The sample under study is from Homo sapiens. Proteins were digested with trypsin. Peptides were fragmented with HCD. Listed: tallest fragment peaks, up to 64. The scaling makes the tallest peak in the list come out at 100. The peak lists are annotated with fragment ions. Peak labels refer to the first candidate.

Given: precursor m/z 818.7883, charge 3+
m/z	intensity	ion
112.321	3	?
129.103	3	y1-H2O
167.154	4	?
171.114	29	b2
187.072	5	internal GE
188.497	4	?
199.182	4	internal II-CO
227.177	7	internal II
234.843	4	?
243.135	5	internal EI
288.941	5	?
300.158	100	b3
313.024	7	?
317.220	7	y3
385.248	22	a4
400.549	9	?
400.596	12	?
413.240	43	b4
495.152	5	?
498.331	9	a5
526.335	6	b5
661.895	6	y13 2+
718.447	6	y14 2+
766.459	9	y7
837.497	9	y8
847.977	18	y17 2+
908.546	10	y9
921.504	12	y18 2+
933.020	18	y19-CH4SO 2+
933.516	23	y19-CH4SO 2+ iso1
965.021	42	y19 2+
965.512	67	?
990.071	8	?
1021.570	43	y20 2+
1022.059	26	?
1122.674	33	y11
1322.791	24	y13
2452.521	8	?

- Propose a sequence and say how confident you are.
  1. LGEIISM[+15.9949]DGSITVTLAAHQAIGLK [99%]

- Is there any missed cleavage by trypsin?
  None were missed.